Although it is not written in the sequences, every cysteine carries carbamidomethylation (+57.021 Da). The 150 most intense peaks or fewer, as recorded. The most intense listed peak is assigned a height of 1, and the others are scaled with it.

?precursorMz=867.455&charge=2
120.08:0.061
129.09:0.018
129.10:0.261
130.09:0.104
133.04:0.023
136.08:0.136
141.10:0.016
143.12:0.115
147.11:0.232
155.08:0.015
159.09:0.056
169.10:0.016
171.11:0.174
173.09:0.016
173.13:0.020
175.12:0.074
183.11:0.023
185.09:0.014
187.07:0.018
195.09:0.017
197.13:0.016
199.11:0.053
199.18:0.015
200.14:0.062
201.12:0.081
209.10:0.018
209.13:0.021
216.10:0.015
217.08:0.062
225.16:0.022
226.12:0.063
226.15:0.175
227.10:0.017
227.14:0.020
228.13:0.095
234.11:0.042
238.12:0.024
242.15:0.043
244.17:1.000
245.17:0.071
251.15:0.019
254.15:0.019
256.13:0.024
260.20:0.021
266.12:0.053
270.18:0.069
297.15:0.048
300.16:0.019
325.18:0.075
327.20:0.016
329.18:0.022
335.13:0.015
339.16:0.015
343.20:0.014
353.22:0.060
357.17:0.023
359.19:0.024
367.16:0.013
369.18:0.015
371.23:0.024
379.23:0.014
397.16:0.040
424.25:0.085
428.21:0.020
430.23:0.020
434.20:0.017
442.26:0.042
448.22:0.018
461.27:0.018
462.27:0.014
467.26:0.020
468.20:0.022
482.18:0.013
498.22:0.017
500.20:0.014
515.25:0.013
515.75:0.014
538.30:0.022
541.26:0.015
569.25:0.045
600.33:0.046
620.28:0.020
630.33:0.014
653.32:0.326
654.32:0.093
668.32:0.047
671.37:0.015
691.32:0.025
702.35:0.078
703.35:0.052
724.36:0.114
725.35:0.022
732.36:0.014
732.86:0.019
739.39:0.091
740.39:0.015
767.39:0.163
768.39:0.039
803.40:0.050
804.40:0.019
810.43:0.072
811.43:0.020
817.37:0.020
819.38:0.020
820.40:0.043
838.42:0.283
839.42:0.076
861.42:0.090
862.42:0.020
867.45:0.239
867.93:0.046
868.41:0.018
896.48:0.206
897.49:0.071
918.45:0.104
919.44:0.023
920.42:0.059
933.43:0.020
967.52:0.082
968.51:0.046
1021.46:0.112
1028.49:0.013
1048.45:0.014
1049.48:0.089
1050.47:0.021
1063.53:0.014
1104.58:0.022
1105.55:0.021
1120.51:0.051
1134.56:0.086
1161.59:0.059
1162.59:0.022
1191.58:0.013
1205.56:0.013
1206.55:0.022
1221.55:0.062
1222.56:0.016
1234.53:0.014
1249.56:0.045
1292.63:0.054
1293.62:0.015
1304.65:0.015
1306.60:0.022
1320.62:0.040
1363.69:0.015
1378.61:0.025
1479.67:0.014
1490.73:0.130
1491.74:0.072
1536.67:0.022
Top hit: GIVTAMGHAPQAGLADPK, probability 0.99
Modified residues: none | Elemental formula: C75H124N22O23S | Calculated monoisotopic mass: 1732.8930 Da | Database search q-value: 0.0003
Marked peaks: y1-H2O (129.10), y1-NH3 (130.09), internal AP-CO (141.10), a2 (143.12), y1 (147.11), internal TA-H2O (155.08), internal AP (169.10), b2 (171.11), internal TA (173.09), internal VT-CO (173.13), internal VT-H2O (183.11), internal AD (187.07), internal GH (195.09), internal VT (201.12), internal HA (209.10), internal PQ (226.12), y2-H2O (226.15), y2-NH3 (227.14), internal AGL (242.15), y2 (244.17), y2 iso1 (245.17), internal GHA (266.12), b3 (270.18), internal APQ (297.15), internal LAD (300.16), b4-H2O (353.22), internal GLAD (357.17), y3 (359.19), b4 (371.23), internal AMGH (397.16), b5-H2O (424.25), y4 (430.23), b5 (442.26), internal PQAGL (467.26), internal PQAGLA (538.30), y6 (600.33), y7 (671.37), y15++ (732.86), a8 (739.39), a8 iso1 (740.39), b8 (767.39), b8 iso1 (768.39), b9 (838.42), precursor++ (867.45), y9 (896.48), y9 iso1 (897.49), y10 (967.52), b11 (1063.53), y11 (1104.58), b12 (1134.56), y12 (1161.59), y13 (1292.63), b16 (1490.73), b16 iso1 (1491.74)

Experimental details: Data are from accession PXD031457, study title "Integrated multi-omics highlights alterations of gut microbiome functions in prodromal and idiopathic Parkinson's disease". Sample conditions: organism: human gut metagenome; material: feces. Cleavage enzyme: trypsin. Instrument = Q Exactive HF.